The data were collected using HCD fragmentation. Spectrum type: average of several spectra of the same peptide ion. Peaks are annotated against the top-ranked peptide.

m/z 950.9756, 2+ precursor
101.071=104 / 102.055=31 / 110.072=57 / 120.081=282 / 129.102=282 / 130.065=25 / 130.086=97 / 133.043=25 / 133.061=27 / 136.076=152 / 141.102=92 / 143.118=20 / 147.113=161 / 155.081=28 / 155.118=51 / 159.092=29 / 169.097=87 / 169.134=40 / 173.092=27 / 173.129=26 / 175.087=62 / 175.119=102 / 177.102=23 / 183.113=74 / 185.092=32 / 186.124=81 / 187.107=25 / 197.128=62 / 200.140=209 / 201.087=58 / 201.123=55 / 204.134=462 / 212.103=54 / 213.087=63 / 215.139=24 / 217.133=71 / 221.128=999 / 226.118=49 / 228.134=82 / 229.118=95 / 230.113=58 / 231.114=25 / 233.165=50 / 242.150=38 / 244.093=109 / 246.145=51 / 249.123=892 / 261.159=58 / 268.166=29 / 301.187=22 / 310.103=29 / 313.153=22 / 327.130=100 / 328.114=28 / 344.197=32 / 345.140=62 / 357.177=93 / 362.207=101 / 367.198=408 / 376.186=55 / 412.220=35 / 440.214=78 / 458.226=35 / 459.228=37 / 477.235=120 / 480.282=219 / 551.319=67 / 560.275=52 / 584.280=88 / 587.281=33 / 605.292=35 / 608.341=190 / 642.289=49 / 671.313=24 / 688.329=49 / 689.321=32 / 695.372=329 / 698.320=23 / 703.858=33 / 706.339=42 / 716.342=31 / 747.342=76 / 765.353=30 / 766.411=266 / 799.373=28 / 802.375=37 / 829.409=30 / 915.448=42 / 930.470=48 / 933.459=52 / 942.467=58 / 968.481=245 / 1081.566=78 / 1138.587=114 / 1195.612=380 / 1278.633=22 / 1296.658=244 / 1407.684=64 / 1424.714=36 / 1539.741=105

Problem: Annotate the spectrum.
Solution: 147.113 y1, 204.134 y2, 367.198 y3, 480.282 y4, 551.319 y5, 608.341 y6, 695.372 y7, 766.411 y8, 968.481 y9, 1081.566 y10, 1138.587 y11, 1195.612 y12, 1296.658 y13, 1424.714 y14, 1539.741 y15, 249.123 b2, 362.207 b3, 477.235 b4, 605.292 b5, 706.339 b6, 933.459 b9, 129.102 y1-H2O, 130.086 y1-NH3, 186.124 y2-H2O, 187.107 y2-NH3, 1407.684 y14-NH3, 703.858 y14-H2O++, 231.114 b2-H2O, 344.197 b3-H2O, 459.228 b4-H2O, 587.281 b5-H2O, 688.329 b6-H2O, 689.321 b6-NH3, 802.375 b8-H2O, 221.128 a2, 942.467 prec-NH3++, 201.123 LD-CO internal, 212.103 QT-H2O internal, 228.134 GGL internal, 229.118 LD internal, 230.113 QT internal, 233.165 FL-CO internal, 242.150 GAL internal, 244.093 DQ internal, 261.159 FL internal, 327.130 DQT-H2O internal, 345.140 DQT internal, 357.177 LDQ internal, 376.186 FLD internal, 458.226 LDQT internal, 101.071 imm Q, 120.081 imm F, 136.076 imm Y, 159.092 imm W

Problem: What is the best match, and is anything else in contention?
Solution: TFLDQTGGLW(ox)ASGALYGK - 99%

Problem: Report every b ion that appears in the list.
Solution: b2, b3, b4, b5, b6 and b9.